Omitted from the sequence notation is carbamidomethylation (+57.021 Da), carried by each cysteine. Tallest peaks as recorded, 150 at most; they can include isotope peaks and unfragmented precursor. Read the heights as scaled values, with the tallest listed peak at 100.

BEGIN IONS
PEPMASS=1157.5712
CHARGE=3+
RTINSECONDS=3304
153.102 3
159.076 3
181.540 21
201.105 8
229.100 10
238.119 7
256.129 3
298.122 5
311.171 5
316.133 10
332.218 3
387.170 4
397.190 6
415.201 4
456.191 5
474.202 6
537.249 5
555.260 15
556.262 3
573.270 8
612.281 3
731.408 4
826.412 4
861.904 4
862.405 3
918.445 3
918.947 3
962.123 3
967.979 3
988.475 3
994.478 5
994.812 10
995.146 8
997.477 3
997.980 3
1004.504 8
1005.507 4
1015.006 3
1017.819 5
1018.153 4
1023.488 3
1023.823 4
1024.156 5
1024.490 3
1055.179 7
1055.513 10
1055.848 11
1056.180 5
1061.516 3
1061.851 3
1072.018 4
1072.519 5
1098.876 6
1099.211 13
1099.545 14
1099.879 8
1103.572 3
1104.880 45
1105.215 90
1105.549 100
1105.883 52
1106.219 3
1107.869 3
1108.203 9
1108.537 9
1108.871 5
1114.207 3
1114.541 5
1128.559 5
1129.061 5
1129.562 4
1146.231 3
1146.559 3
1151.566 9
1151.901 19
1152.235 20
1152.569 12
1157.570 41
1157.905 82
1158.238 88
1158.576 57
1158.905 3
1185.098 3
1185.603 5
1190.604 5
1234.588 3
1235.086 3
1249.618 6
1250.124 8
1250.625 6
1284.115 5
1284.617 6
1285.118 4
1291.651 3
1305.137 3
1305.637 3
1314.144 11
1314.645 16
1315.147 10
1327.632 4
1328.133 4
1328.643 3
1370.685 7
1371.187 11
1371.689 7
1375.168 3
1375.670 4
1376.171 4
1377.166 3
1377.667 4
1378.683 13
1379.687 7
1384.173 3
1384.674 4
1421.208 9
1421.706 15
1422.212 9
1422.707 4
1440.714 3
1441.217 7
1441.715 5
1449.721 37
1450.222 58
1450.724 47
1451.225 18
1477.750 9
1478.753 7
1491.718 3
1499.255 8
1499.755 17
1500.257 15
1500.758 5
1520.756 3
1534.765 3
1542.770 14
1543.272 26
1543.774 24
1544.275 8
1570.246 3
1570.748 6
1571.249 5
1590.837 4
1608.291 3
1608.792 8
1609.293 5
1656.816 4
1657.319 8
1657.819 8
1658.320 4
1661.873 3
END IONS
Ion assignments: y3 (332.22) | y6 (731.41) | y9 (1004.50) | y10 (1103.57) | y11 (1190.60) | y12 (1291.65) | y13 (1378.68) | y14 (1477.75) | y15 (1590.84) | y16 (1661.87) | y20^2 (1072.02) | y21^2 (1128.56) | y22^2 (1185.10) | y23^2 (1249.62) | y24^2 (1314.14) | y25^2 (1370.69) | y26^2 (1421.21) | y27^2 (1449.72) | y28^2 (1499.26) | y29^2 (1542.77) | y30^2 (1608.29) | y31^2 (1656.82) | y31^3 (1104.88) | b2 (159.08) | b3 (256.13) | b4 (387.17) | b5 (474.20) | b6 (573.27) | b19^2 (997.48) | b30^2 (1570.25) | y24-H2O^2 (1305.14) | y27-H2O^2 (1440.71) | y27-NH3^2 (1441.22) | b3-H2O (238.12) | b5-H2O (456.19) | b6-H2O (555.26) | b7-H2O (612.28) | b9-H2O (826.41) | b19-H2O^2 (988.48) | precursor-H2O^3 (1151.57) | precursor^3 (1157.57) | internal PM-CO (201.11) | internal PM (229.10) | internal PMS-H2O (298.12) | internal PMS (316.13) | internal PMSV (415.20) | b6-H2O isotope (556.26) | b19^2 isotope (997.98) | y9 isotope (1005.51) | y20^2 isotope (1072.52) | y31^3 isotope (1105.22) | y31^3 2nd isotope (1105.55) | y31^3 3rd isotope (1105.88) | y21^2 isotope (1129.06) | y21^2 2nd isotope (1129.56) | precursor-H2O^3 isotope (1151.90) | precursor-H2O^3 2nd isotope (1152.24) | precursor-H2O^3 3rd isotope (1152.57) | precursor^3 isotope (1157.91) | precursor^3 2nd isotope (1158.24) | precursor^3 3rd isotope (1158.58) | y22^2 isotope (1185.60) | y23^2 isotope (1250.12) | y23^2 2nd isotope (1250.63) | y24-H2O^2 isotope (1305.64) | y24^2 isotope (1314.65) | y24^2 2nd isotope (1315.15) | y25^2 isotope (1371.19) | y25^2 2nd isotope (1371.69) | y13 isotope (1379.69) | y26^2 isotope (1421.71) | y26^2 2nd isotope (1422.21) | y26^2 3rd isotope (1422.71) | y27-NH3^2 isotope (1441.72) | y27^2 isotope (1450.22) | y27^2 2nd isotope (1450.72) | y27^2 3rd isotope (1451.23) | y14 isotope (1478.75) | y28^2 isotope (1499.76) | y28^2 2nd isotope (1500.26) | y28^2 3rd isotope (1500.76) | y29^2 isotope (1543.27) | y29^2 2nd isotope (1543.77) | y29^2 3rd isotope (1544.28) | b30^2 isotope (1570.75) | b30^2 2nd isotope (1571.25) | y30^2 isotope (1608.79) | y30^2 2nd isotope (1609.29) | y31^2 isotope (1657.32) | y31^2 2nd isotope (1657.82) | y31^2 3rd isotope (1658.32)
Rank 1: GTPMSVGTLEEIIDDNHAIVSTSVGSEHYVSIL
Probability: 99%
Error: -0.1 ppm
Intensity explained: 81%
Cleavages seen: 22 of 32
Source protein: 26S proteasome regulatory subunit 4 (PSMC1, P62191)

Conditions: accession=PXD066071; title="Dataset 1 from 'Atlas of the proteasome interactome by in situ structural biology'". Species of origin: Homo sapiens. Experimental condition: treatment: in situ SDA crosslinking with UV; fraction: SEC fraction 5. Enzyme used for proteolysis: trypsin. Measurements were performed with Orbitrap Eclipse as the instrument.